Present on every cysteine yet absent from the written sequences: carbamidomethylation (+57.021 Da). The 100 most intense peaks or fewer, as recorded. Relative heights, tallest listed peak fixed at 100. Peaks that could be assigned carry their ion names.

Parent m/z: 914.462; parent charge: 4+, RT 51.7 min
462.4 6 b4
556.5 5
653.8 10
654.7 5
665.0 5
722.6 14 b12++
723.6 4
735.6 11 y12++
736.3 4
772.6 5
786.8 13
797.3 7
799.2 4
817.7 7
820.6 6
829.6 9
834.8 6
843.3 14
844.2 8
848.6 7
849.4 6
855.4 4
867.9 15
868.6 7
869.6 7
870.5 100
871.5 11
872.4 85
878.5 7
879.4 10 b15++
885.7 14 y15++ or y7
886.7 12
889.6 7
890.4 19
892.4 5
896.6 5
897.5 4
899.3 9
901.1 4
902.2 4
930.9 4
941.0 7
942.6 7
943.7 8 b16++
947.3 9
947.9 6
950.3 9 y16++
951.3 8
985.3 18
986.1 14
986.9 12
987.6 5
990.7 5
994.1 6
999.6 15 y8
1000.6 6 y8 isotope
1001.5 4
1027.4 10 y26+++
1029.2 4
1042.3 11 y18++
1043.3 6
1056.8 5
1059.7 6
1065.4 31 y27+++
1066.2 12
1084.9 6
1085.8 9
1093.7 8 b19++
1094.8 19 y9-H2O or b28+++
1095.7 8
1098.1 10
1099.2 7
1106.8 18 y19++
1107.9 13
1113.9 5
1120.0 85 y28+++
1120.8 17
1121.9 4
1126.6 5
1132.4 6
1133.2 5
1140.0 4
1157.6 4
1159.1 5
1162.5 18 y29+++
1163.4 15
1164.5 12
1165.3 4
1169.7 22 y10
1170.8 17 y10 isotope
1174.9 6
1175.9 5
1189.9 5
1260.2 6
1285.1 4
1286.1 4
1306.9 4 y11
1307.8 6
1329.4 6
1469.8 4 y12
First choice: VAKYNQLLRIEDQ[+0.9840]LAETAQYHGINSFYNLNK (0.45); VAKYNQLLRIEDQLAETAQYHGINSFYNLNK isolated at M+1 (0.20); VAKYNQLLRIEDQLAETAQ[+0.9840]YHGINSFYNLNK (0.10); VAKYNQ[+0.9840]LLRIEDQLAETAQYHGINSFYNLNK (0.05)
Protein match: Enolase (eno, P37869)
Residues: 400-430
Observed mass: 3653.819 Da

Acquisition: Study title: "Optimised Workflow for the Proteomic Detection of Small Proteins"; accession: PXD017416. organism=Bacillus subtilis subsp. subtilis str. 168. Cleaved with trypsin. Ions fragmented via CID. Fragment m/z values are accurate only to about 0.5.